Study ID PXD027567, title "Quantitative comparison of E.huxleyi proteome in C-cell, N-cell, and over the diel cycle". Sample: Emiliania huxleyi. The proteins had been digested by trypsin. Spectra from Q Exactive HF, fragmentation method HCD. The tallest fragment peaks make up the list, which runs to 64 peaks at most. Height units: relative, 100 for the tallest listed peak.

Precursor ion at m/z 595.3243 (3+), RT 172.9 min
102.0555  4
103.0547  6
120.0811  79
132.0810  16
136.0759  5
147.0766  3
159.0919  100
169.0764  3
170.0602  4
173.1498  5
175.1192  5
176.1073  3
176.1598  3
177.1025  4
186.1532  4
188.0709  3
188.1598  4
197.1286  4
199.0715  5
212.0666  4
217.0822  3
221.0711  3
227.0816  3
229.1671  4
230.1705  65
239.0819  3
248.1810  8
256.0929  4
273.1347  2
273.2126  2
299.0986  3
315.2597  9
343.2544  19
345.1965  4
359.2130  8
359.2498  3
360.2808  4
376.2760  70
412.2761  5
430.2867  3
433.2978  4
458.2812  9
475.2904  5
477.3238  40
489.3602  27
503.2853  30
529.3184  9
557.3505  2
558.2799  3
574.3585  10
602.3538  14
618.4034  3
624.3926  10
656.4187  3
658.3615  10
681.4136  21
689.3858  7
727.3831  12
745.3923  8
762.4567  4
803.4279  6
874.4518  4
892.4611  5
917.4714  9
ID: [TMT6plex]-LC[Carbamidomethyl]VSNNWGFTK[TMT6plex], probability 99%
Monoisotopic mass: 1782.9493 Da
Precursor error: +1.0 ppm
Share of listed intensity explained: 67%
Bonds covered: 10 of 10
Neutral mass: 1782.951 Da
Labelled peaks: y1 = 376.28 | y2 = 477.32 | y3 = 624.39 | y4 = 681.41 | b1 = 343.25 | b2 = 503.29 | b3 = 602.35 | b4 = 689.39 | b5 = 803.43 | b6 = 917.47 | y1-NH3 = 359.25 | a1 = 315.26 | a2 = 475.29 | a3 = 574.36 | imm(F) = 120.08 | imm(W) = 159.09 | whole tag = 230.17